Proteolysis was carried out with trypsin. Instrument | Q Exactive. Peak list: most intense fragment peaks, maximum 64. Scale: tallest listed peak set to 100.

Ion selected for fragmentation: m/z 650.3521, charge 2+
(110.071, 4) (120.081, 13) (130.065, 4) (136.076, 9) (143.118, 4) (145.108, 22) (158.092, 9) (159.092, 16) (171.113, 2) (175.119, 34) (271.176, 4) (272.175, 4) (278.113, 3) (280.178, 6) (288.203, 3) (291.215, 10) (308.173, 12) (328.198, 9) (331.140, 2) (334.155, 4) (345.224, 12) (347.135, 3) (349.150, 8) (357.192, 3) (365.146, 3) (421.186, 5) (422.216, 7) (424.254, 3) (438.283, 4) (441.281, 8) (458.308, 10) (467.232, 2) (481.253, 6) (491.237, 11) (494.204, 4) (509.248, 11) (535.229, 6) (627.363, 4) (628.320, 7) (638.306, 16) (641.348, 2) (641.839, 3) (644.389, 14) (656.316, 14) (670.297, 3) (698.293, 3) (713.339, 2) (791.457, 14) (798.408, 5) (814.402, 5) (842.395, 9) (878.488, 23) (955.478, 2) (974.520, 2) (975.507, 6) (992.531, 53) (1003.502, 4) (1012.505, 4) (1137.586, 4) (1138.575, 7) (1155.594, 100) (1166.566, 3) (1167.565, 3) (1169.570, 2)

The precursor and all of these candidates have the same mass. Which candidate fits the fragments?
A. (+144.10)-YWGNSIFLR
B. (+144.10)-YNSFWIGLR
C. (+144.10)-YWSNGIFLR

Candidate B, (+144.10)-YNSFWIGLR. Number of matched b and y ions: 5 for A, 15 for B and 5 for C.

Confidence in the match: 99%
Assignments: 175.119 = y(1), 288.203 = y(2), 345.224 = y(3), 458.308 = y(4), 644.389 = y(5), 791.457 = y(6), 878.488 = y(7), 992.531 = y(8), 308.173 = b(1), 422.216 = b(2), 509.248 = b(3), 656.316 = b(4), 842.395 = b(5), 955.478 = b(6), 1012.505 = b(7), 158.092 = y(1)-NH3, 271.176 = y(2)-NH3, 328.198 = y(3)-NH3, 441.281 = y(4)-NH3, 627.363 = y(5)-NH3, 974.520 = y(8)-H2O, 975.507 = y(8)-NH3, 491.237 = b(3)-H2O, 638.306 = b(4)-H2O, 280.178 = a(1), 481.253 = a(3), 628.320 = a(4), 814.402 = a(5), 641.348 = p-H2O(2+), 641.839 = p-NH3(2+), 143.118 = internal-IG-CO, 171.113 = internal-IG, 331.140 = internal-NSF-H2O, 334.155 = internal-FW, 349.150 = internal-NSF, 357.192 = internal-WIG, 421.186 = internal-SFW, 535.229 = internal-NSFW, 120.081 = Imm-F, 136.076 = Imm-Y, 159.092 = Imm-W, 145.108 = intact tag